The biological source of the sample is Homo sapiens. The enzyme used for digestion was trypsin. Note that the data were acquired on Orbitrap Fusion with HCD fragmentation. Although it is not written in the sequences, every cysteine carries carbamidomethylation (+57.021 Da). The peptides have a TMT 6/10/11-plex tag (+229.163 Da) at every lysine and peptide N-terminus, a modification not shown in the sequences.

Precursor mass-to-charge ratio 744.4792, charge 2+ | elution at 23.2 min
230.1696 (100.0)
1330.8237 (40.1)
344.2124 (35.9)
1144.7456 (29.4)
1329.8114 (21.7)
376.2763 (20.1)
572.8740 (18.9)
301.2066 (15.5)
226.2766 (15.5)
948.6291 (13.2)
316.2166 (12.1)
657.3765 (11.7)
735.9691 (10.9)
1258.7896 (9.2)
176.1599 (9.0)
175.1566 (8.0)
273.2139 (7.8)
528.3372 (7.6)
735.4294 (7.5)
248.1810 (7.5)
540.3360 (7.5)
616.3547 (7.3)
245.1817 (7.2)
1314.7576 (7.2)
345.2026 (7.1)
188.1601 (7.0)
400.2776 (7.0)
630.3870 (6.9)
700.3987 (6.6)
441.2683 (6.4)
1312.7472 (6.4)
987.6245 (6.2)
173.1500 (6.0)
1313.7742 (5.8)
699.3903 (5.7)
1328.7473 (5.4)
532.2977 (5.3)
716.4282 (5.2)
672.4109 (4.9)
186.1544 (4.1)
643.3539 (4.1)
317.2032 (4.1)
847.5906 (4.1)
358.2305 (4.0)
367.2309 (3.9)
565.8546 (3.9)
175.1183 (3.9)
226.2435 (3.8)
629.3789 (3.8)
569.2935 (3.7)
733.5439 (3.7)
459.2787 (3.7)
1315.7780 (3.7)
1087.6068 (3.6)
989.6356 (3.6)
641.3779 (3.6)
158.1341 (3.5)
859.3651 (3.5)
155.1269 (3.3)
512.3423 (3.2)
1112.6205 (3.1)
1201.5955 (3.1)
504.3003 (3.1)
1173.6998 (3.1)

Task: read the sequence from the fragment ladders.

The uncharged mass of the precursor at m/z 744.4792 (2+) is 1486.944 Da.

y series, C-terminal residue first, counted from water plus a proton (19.018):
y1 376.2763: +357.2585 = K(+229.16)
y2 733.5439: +357.2676 = K(+229.16)
y3 847.5906: +114.0467 = N
y4 948.6291: +101.0385 = T
y6 1144.7456: +196.1165 = a gap that fits P + V (order open)
From the last y ion to the intact peptide (MH+): 343.21 = N with the terminal +229.16

Take a proton (1.007) as the start and read the b series from the N-terminus:
b1 344.2124: +343.2051 = N with the terminal +229.16
b2 441.2683: +97.0559 = P
b3 540.3360: +99.0677 = V
b4 641.3779: +101.0419 = T
From: last b ion; to: whole peptide (MH+ - H2O); difference: 828.56 = a gap (residues unknown)

The matched peptide reads NPVTNKK and has a calculated mass of 1486.944 Da.

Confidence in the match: 98%
What each peak is: tag ion = 230.1696; a1 = 316.2166; b1 = 344.2124; y1 = 376.2763; b2 = 441.2683; a3 = 512.3423; b3 = 540.3360; y6++ = 572.8740; b4 = 641.3779; y2 = 733.5439; p-NH3++ = 735.9691; y3 = 847.5906; y4 = 948.6291; y6 = 1144.7456